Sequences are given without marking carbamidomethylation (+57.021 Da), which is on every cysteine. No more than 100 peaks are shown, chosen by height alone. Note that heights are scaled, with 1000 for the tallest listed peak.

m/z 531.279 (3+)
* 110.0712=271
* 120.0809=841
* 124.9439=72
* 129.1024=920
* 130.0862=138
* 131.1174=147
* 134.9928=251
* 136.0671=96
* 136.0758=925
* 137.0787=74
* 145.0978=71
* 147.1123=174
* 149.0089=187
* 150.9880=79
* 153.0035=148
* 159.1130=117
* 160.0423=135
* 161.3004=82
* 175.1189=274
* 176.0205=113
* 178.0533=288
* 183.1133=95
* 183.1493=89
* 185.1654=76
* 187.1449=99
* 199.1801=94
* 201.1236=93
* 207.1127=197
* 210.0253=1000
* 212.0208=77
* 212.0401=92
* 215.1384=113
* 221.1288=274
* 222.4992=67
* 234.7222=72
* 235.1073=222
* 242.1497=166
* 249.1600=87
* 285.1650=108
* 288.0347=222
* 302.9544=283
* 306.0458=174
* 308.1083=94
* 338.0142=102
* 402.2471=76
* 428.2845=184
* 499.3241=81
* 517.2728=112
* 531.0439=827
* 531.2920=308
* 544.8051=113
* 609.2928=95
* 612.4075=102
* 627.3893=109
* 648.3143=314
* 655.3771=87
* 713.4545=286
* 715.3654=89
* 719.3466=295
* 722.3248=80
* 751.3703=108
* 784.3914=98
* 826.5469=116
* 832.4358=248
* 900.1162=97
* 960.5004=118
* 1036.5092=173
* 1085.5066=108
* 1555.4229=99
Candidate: LQFDKQLAMDNIR (0.99)
Formula: C69H114N20O21S | Backbone bonds with an ion: 9 of 12 | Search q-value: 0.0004 | Measured neutral mass: 1590.815 Da | Order taken from the database: L1-Q2, F3-D4, N11-I12
Peak labels: immonium F = 120.0809 | y5+ = 648.3143 | y6+ = 719.3466 | y1+ = 175.1189 | y7+ = 832.4358 | b2+ = 242.1497 | y8+ = 960.5004 | y9++ = 544.8051 | y4+ = 517.2728 | y3+ = 402.2471

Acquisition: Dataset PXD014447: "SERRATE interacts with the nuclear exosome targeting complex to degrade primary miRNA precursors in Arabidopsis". Taxonomy: Arabidopsis thaliana. The peptides come from proteins digested with trypsin. Run on Q Exactive.